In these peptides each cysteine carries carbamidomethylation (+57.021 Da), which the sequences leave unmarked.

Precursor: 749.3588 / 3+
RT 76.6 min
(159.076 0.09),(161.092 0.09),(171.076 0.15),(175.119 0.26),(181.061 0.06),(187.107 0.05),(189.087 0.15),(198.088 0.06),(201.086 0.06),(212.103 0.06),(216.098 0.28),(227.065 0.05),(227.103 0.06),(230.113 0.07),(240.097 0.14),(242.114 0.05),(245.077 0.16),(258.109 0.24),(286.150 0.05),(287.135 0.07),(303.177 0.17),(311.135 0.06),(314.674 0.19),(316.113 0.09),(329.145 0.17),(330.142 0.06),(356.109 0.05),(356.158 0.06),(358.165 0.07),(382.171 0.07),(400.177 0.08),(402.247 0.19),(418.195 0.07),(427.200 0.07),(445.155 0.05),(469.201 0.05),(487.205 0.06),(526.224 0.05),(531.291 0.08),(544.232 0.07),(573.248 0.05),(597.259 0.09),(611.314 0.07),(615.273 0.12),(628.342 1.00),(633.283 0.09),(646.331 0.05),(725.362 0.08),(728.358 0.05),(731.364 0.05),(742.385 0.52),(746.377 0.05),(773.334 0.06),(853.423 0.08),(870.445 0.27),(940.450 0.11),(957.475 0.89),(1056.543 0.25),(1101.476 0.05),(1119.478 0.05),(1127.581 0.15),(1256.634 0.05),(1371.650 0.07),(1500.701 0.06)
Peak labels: {"175.119": "y(1)", "303.177": "y(2)", "402.247": "y(3)", "531.291": "y(4)", "628.342": "y(5)", "314.674": "y(5)²⁺", "742.385": "y(6)", "870.445": "y(7)", "957.475": "y(8)", "1056.543": "y(9)", "1127.581": "y(10)", "1256.634": "y(11)", "1371.650": "y(12)", "1500.701": "y(13)", "189.087": "b(2)", "418.195": "b(5)", "633.283": "b(8)", "1119.478": "b(12)", "286.150": "y(2)-NH3", "611.314": "y(5)-NH3", "725.362": "y(6)-NH3", "853.423": "y(7)-NH3", "940.450": "y(8)-NH3", "171.076": "b(2)-H2O", "258.109": "b(3)-H2O", "329.145": "b(4)-H2O", "544.232": "b(7)-H2O", "615.273": "b(8)-H2O", "728.358": "b(9)-H2O", "1101.476": "b(12)-H2O", "161.092": "a(2)", "159.076": "internal SA", "187.107": "internal VS", "198.088": "internal SQ-H2O", "201.086": "internal EA", "212.103": "internal NP", "216.098": "internal SQ", "227.065": "internal ED-H2O", "227.103": "internal PE", "230.113": "internal SAA", "245.077": "internal ED", "287.135": "internal AASG", "316.113": "internal DEA", "330.142": "internal SQN", "445.155": "internal EDEA", "469.201": "internal QNPE", "487.205": "internal IEDE"}
Top candidate: STSAASGAIEDEAVSQNPEVQR, probability 0.99
Molecular formula: C90H148N28O39 | Calculated monoisotopic mass: 2245.0458 Da | Taxon: Caenorhabditis elegans | Measured neutral mass: 2245.055 Da

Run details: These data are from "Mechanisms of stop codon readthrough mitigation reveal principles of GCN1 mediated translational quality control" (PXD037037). Organisms in this study: Caenorhabditis elegans and Homo sapiens. The digest was prepared with trypsin. Fragmentation: HCD; instrument: Q Exactive HF.